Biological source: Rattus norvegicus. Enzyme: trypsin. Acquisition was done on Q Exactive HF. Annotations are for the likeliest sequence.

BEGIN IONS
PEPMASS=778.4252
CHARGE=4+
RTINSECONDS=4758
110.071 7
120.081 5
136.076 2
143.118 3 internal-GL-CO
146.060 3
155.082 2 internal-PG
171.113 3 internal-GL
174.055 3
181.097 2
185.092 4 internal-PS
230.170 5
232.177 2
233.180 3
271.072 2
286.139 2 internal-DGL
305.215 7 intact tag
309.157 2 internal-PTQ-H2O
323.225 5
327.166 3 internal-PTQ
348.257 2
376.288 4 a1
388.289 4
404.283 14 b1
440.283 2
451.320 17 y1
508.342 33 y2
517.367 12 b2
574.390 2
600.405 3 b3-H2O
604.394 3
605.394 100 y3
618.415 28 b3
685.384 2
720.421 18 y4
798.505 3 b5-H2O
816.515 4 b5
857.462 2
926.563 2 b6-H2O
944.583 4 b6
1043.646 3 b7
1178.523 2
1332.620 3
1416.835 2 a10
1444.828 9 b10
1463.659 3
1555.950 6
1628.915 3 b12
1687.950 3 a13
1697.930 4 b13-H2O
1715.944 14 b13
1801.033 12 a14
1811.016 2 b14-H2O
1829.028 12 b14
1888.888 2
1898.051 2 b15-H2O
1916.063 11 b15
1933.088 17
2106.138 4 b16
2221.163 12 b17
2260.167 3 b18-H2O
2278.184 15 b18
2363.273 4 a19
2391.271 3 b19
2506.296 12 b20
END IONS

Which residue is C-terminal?
Lysine, symbol K.

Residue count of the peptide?
23 residues long.

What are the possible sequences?
#1 [+304.2071]-VLTPTQVMNRPSSISW[+3.9949]DGLDPGK[+304.2071] - 0.90

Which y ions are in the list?
y1, y2, y3 and y4.